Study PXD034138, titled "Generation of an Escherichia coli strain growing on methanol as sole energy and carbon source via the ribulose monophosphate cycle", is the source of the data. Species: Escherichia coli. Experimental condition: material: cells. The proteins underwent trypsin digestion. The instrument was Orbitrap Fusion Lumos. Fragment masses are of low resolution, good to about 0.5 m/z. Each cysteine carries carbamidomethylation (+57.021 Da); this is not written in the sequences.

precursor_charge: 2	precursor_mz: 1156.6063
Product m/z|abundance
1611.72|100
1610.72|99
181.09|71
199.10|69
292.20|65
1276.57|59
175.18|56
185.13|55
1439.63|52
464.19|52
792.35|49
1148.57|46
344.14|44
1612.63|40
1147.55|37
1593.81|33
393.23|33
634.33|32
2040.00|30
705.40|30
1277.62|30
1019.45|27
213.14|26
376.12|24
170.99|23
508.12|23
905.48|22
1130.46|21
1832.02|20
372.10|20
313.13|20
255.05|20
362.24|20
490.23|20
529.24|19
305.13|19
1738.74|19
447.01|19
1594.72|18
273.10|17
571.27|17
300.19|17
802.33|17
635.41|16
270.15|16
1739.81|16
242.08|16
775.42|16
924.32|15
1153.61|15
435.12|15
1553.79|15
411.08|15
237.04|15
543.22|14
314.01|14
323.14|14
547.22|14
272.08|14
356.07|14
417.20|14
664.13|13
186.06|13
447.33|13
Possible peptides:
#1 IVPTYKGNYEQNLSAGIAAFR 0.99
Elemental formula: C105H162N28O31; Error: +0.9 ppm; Intensity explained: 52%; Backbone bonds with an ion: 13 of 20; From protein: sn-glycerol-3-phosphate-binding periplasmic protein UgpB (ugpB, P0AG81); Residues: 57-77; Protein's organism: Escherichia coli; Measured neutral mass: 2311.198 Da
Peak assignments:
1611.72	y_15+i
1610.72	y_15
292.20	b_3-H2O
1276.57	y_12
175.18	y_1
185.13	a_2
1439.63	y_13
464.19	y_4
792.35	y_8
393.23	y_3 or b_4-H2O
634.33	y_6
705.40	y_7
1277.62	y_12+i
1019.45	b_9-NH3 or y_10
213.14	b_2
376.12	y_3-NH3
905.48	y_9
1130.46	y_11-NH3
305.13	y_2-NH3
1738.74	y_16
635.41	y_6+i
1739.81	y_16+i
775.42	y_8-NH3
1553.79	y_14
411.08	b_4